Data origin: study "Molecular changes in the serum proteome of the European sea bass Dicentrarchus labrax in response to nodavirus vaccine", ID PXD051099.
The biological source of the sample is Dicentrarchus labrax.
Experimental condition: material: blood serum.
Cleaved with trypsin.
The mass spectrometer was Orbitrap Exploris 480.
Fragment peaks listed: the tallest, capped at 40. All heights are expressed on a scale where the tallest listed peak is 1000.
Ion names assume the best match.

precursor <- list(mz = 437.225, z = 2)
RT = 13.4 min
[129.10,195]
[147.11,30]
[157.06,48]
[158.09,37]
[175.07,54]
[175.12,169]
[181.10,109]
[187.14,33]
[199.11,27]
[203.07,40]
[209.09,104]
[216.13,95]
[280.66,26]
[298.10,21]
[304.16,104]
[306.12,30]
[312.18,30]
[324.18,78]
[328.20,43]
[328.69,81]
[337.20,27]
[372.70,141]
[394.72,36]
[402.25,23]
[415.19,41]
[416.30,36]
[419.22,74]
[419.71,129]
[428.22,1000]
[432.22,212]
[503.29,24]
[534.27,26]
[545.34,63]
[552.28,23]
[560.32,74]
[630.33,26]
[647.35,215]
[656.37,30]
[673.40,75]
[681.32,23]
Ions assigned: 175.12 (y_1 +R), 304.16 (y_2 +E), 432.22 (y_3 +Q), 560.32 (y_4 +K), 280.66 (y_4++), 647.35 (y_5 +S), 324.18 (y_5++), 372.70 (y_6++ +P), 158.09 (y_1-NH3), 415.19 (y_3-NH3), 209.09 (b_2-H2O), 552.28 (b_5-H2O), 681.32 (b_6-H2O), 199.11 (a_2), 428.22 (p-H2O++), 216.13 (internal SK)
Match: EPSKQER 99%
Formula: C35H60N12O14
Calculated mass: 872.4352 Da
Bonds covered: 6 of 6
Taxon: Dicentrarchus labrax
Precursor neutral mass: 872.435 Da
Residues the ladder does not order: none